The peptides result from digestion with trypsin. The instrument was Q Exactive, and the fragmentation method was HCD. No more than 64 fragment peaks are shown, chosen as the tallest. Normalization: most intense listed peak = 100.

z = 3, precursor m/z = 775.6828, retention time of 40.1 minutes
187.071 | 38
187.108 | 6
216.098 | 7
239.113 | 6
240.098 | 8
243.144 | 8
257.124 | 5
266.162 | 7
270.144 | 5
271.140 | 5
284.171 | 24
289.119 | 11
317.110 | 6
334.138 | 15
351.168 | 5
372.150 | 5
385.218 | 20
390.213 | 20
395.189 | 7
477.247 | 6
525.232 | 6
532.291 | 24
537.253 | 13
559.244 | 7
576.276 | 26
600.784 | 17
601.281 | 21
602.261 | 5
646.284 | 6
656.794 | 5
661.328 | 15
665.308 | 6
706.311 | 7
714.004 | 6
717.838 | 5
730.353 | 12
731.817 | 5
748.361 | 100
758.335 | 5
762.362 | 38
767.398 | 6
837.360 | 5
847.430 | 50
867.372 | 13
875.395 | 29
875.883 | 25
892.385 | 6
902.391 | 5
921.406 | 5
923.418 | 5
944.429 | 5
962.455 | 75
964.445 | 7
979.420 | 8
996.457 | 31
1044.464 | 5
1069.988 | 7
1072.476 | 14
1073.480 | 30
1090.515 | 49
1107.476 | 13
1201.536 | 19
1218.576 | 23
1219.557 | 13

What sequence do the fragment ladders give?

Precursor: m/z 775.6828; charge: 3+; neutral mass: 2324.027 Da.

y fragments, read from the C-terminus, starting with one water and one proton (19.018):
y2 284.171: +265.153 = perhaps H + K (order unknown)
y3 385.218: +101.047 = T
y4 532.291: +147.073 = F
y5 661.328: +129.037 = E
y6 748.361: +87.033 = S
y7 847.430: +99.069 = V
y8 962.455: +115.025 = D
y9 1090.515: +128.060 = Q
y10 1218.576: +128.061 = Q
Going from the last y ion to the whole peptide (MH+): 1106.46 = residues not identified by this step

Start at 1.007 (a proton) and follow the b series from the N-terminus:
b? 187.071: +186.064 = perhaps W, or A + D, or E + G (order unknown)
b? 334.138: +147.067 = F
b? 576.276: +242.138 = perhaps E + L/I, or K + N (order unknown)
b? 892.385: +316.109 = residues not identified by this step
b? 979.420: +87.035 = S
b? 1107.476: +128.056 = Q

What the steps support is <gap 186.064>F<gap 242.138><gap 316.109>SQQQDVSEFT<gap 265.153>; they leave the rest open.

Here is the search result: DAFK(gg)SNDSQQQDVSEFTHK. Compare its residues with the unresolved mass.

186.064: DA, 186.064 by calculation
242.138: K(gg), 242.138 by calculation
316.109: SND, 316.102 by calculation
265.153: HK, 265.154 by calculation
The peptide's calculated mass is 2324.031 Da.

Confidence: 0.99
Peak annotations:
748.361,y6
962.455,y8
847.430,y7
1090.515,y9
187.071,b2
996.457,y16(2+)
1073.480,y9-NH3
875.395,y15(2+)
576.276,b4
284.171,y2
532.291,y4
1218.576,y10
601.281,y10-NH3(2+)
390.213,int FK(gg)
385.218,y3
1201.536,y10-NH3
600.784,y10-H2O(2+)
334.138,b3
661.328,y5
1107.476,b9
537.253,y9-NH3(2+)
730.353,y6-H2O
979.420,b8
1069.988,y17(2+)
216.098,int SQ
266.162,y2-H2O
559.244,b4-NH3
239.113,int TH
187.108,int VS
317.110,int SND
665.308,y11-NH3(2+)
892.385,b7
646.284,b5-NH3
477.247,int FK(gg)S
372.150,int QQD
257.124,int QQ